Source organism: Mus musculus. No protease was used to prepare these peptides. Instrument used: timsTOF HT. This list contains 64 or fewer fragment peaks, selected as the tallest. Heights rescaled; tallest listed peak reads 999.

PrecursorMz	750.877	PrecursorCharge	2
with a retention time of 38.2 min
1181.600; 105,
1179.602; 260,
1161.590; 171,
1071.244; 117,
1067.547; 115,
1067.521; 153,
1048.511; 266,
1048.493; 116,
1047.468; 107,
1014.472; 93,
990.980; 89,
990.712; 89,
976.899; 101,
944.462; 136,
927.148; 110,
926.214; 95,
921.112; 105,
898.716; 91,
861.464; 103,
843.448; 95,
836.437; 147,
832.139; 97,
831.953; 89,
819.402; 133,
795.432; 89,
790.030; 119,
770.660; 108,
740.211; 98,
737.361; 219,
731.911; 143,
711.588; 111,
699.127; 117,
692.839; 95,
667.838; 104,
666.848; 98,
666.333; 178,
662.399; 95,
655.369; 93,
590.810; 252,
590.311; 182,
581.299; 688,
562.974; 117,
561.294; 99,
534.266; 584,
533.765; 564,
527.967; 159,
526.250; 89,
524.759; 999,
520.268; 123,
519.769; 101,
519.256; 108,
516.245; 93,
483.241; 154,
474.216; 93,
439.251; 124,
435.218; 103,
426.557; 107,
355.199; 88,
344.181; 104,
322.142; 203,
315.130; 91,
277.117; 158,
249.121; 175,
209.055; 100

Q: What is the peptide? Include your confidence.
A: FENKFAVETLICS
Conf.: 0.99

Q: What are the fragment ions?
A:
ion	m/z
y2	209.055
a2	249.121
b2	277.117
y3	322.142
internal-ETL	344.181
b8++	483.241
b4	519.256
b9-H2O++	524.759
b9++	533.765
b9++ M+1	534.266
b10-H2O++	581.299
b10++	590.311
b10++ M+1	590.810
b5	666.333
b6	737.361
b7-NH3	819.402
b7	836.437
b9-H2O	1048.511
b10-H2O	1161.590
b10	1179.602